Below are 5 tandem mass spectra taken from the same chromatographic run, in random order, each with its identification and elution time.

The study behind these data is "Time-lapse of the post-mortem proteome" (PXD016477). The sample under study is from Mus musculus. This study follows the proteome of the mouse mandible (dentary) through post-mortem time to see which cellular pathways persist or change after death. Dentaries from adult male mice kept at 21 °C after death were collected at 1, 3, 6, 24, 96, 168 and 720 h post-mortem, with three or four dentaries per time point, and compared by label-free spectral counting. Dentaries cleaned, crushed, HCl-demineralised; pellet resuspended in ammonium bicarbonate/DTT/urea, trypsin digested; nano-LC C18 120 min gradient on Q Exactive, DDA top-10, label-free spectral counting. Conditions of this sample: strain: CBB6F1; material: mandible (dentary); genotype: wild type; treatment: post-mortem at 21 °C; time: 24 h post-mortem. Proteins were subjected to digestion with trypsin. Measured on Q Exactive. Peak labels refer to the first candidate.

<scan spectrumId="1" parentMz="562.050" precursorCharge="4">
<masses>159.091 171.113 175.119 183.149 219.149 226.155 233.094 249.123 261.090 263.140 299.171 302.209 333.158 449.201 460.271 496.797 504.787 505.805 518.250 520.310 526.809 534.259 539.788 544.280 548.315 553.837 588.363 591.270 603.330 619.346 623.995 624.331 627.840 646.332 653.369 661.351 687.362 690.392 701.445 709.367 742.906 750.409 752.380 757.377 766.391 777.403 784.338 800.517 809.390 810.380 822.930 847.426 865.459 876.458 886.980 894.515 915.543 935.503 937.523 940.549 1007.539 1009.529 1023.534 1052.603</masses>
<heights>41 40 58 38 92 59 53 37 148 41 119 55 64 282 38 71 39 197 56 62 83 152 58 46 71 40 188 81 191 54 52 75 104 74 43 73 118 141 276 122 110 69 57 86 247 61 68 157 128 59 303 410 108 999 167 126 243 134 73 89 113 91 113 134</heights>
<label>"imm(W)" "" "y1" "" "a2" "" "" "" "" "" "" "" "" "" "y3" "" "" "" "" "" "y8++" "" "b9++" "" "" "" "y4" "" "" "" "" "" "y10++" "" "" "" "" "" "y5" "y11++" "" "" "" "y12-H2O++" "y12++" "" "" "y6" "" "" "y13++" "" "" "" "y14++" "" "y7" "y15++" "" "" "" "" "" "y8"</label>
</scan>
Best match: VFEPKLNYSDHDVIKWVR
ID confidence: near certain, 99%
Eluted at 79.3 min

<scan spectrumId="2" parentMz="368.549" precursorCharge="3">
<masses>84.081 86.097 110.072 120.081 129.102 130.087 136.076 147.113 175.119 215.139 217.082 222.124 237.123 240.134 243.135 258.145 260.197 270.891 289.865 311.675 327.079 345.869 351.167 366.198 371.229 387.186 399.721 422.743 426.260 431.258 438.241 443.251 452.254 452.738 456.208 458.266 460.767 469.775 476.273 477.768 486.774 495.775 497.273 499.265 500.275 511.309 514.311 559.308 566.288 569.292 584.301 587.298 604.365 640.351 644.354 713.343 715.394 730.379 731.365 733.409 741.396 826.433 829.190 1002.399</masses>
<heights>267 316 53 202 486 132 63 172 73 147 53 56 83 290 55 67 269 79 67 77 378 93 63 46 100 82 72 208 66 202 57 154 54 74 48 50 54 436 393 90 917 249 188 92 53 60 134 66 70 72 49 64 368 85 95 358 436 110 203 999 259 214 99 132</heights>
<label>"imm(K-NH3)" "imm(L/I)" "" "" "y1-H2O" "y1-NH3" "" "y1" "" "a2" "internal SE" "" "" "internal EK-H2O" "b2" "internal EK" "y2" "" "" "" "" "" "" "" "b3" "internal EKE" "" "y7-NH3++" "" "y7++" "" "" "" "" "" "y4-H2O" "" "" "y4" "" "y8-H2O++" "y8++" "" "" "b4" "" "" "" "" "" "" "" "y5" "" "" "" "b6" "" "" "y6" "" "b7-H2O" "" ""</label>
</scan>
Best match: LEKEKSELK
ID confidence: near certain, 99%
Eluted at 25.5 min

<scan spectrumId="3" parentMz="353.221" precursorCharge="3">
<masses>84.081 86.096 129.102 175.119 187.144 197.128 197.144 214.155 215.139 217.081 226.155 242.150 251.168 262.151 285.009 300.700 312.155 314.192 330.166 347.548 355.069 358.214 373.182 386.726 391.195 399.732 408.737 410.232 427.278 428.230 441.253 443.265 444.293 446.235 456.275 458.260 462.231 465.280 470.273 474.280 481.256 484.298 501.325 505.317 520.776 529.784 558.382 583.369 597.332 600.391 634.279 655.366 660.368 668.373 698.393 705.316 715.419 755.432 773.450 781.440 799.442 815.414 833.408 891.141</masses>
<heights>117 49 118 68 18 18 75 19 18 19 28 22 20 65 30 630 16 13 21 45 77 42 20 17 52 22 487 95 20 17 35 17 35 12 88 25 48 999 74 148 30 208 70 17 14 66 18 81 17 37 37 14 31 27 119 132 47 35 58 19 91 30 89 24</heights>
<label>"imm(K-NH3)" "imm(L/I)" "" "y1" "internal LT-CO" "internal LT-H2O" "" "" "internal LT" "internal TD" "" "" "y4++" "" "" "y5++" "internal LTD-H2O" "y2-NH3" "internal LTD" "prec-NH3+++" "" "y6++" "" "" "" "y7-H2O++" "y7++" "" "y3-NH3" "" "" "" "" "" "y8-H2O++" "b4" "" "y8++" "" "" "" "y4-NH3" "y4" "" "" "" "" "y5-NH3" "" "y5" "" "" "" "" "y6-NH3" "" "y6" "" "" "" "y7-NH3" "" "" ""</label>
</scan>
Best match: KLTDVGIRR
ID confidence: near certain, 99%
Eluted at 40.9 min

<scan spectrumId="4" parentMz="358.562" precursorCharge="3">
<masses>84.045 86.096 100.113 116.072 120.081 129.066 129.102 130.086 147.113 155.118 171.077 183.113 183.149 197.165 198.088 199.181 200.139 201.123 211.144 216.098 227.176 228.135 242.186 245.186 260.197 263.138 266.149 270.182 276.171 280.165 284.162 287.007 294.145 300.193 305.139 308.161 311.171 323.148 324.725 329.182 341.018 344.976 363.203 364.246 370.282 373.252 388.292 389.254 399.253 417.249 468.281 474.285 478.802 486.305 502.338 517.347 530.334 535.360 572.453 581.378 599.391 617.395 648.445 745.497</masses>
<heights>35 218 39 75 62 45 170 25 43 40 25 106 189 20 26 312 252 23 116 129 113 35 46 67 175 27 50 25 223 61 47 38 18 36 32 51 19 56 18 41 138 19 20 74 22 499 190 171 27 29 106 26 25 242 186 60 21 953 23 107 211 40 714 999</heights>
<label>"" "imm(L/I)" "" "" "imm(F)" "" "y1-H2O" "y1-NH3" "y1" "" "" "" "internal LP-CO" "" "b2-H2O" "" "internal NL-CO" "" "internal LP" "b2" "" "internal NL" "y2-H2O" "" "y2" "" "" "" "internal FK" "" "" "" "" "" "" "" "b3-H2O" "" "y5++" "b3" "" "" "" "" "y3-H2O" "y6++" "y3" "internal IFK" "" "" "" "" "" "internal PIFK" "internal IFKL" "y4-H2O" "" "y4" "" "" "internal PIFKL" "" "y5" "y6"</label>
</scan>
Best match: TNLPIFKLK
ID confidence: near certain, 99%
Eluted at 76.3 min

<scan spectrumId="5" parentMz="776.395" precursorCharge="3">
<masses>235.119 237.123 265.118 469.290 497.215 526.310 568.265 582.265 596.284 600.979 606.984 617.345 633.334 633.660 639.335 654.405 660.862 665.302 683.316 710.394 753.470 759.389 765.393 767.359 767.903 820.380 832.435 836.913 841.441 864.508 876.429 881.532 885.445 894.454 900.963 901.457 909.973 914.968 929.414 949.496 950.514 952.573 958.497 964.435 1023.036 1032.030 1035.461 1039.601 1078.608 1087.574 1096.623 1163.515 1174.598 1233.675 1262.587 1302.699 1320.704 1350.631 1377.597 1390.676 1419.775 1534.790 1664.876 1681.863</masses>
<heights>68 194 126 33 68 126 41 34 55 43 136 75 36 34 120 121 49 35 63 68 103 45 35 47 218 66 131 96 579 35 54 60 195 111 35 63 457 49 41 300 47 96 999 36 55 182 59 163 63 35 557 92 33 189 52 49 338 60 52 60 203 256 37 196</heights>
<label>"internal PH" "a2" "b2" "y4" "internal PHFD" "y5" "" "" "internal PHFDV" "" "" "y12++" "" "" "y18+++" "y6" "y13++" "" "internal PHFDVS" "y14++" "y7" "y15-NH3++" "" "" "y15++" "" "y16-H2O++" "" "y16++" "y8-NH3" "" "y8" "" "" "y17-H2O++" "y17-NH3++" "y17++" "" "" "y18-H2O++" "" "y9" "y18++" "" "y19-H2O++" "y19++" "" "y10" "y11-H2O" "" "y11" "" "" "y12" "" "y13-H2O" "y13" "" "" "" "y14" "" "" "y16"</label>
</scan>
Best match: TYFPHFDVSHGSAQVKGHGKK
ID confidence: near certain, 99%
Eluted at 51.6 min